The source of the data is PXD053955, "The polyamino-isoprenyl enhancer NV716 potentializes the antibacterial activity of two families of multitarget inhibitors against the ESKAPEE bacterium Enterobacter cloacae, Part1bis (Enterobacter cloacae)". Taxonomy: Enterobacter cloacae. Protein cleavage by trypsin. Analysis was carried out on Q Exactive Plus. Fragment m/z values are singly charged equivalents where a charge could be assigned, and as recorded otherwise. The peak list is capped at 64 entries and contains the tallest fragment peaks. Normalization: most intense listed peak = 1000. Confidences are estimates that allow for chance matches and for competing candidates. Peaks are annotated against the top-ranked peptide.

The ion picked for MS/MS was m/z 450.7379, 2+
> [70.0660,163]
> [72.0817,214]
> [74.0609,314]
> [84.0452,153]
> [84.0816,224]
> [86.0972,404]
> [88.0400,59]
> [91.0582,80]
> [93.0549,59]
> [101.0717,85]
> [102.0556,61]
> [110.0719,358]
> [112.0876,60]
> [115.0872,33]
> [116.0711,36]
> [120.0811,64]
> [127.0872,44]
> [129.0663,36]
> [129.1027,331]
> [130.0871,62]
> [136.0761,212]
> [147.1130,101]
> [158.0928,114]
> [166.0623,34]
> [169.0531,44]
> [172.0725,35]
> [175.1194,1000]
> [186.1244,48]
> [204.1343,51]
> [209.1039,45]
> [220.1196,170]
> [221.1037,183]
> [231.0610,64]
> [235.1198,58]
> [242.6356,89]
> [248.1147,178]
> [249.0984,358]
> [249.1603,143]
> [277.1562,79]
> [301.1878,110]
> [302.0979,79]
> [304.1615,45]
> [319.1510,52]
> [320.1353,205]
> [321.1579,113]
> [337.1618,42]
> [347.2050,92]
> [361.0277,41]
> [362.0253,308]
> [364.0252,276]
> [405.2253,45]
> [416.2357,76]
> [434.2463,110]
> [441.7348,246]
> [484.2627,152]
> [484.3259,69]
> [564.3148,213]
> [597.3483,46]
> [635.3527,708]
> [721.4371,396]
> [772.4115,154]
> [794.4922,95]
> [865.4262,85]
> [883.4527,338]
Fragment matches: 175.12 is y1, 304.16 is y2, 564.31 is y4, 635.35 is y5, 772.41 is y6, 337.16 is b3, 158.09 is y1-NH3, 248.11 is b2-H2O, 249.10 is b2-NH3, 319.15 is b3-H2O, 320.14 is b3-NH3, 101.07 is a1, 441.73 is prec-H2O 2+, 209.10 is int. HA, 84.05 is imm E-H2O, 86.10 is imm L/I, 102.06 is imm E, 110.07 is imm H, 112.09 is imm R-NH3, 120.08 is imm F
What it could be:
- QHAIFER: 0.98
Mods: none; Molecular formula: C40H61N13O11; Monoisotopic mass: 899.4613 Da; Error: -0.1 ppm; Intensity explained: 46%; Cleavages seen: 5 of 6; From protein: Chaperone protein DnaJ (dnaJ, A0A7H8U950); Residues: 257-263